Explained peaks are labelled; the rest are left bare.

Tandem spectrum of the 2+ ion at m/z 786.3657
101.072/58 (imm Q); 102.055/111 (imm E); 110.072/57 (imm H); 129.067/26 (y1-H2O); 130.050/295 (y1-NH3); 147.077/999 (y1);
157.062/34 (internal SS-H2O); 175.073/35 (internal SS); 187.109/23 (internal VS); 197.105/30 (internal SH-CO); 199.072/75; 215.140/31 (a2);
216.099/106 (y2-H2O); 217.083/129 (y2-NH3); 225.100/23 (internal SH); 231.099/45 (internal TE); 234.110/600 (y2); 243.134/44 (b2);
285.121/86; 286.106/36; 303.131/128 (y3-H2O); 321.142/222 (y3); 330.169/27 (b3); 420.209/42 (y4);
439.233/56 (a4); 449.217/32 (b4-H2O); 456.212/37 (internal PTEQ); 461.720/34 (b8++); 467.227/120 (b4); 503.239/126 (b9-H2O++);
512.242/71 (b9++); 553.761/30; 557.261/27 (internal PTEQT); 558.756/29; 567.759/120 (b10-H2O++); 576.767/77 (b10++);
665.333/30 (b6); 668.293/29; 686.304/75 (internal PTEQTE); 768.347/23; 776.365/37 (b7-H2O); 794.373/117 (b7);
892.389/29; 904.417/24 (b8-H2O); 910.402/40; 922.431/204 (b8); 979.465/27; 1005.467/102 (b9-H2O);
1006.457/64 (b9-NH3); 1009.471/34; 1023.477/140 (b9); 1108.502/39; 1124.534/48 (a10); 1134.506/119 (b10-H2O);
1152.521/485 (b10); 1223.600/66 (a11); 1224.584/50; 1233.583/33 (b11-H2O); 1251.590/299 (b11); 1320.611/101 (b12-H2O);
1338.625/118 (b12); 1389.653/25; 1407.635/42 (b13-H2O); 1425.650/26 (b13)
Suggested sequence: LESHPTEQTEVSSQ (99%)
Molecular formula: C64H102N18O28 | Matched intensity: 91% | Bond coverage: 11 of 13 | Species: Saccharomyces cerevisiae

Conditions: The sample was obtained from Saccharomyces cerevisiae. Sample conditions: material: mitochondria; genotype: wild type; method: Orbitrap Exploris 480, DDA positive mode. Digest: trypsin. Fragmented using HCD.